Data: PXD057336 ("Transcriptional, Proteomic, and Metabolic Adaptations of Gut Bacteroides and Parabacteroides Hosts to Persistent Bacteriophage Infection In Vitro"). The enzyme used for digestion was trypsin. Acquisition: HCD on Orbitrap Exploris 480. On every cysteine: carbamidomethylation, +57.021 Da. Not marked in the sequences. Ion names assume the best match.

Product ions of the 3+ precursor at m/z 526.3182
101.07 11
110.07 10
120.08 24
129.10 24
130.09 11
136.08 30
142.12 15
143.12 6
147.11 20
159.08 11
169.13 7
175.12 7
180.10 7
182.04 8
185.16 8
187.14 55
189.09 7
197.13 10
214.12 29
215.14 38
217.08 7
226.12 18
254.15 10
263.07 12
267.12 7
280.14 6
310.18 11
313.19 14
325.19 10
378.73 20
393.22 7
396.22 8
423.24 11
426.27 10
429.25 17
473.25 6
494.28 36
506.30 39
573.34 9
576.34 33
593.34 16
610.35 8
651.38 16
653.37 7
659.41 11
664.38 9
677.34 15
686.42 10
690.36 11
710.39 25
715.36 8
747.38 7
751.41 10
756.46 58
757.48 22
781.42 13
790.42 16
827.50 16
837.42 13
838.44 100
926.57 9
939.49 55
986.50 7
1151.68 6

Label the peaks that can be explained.
147.11 is y1 +K | 659.41 is y6 | 756.46 is y7 +P | 378.73 is y7 2+ | 827.50 is y8 +A | 926.57 is y9 +V | 1151.68 is y11 +PQ | 576.34 is y11 2+ | 214.12 is b2 +VN | 313.19 is b3 +V | 426.27 is b4 +L | 651.38 is b6 +PQ | 129.10 is y1-H2O | 130.09 is y1-NH3 | 506.30 is b5-NH3 | 325.19 is internal PQV | 396.22 is internal PQVA | 610.35 is internal PPTVSK | 101.07 is Imm-Q

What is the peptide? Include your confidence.
VNVLPQVAPPTVSKK
Estimated confidence: 99%
Alternatives: nothing close
Apparently also in the isolation window: ITGAGFPVYK/2 at m/z 526.79, with 215.14 is b2 | 310.18 is y2 | 710.39 is y6 | 781.42 is y7 | 838.44 is y8 | 939.49 is y9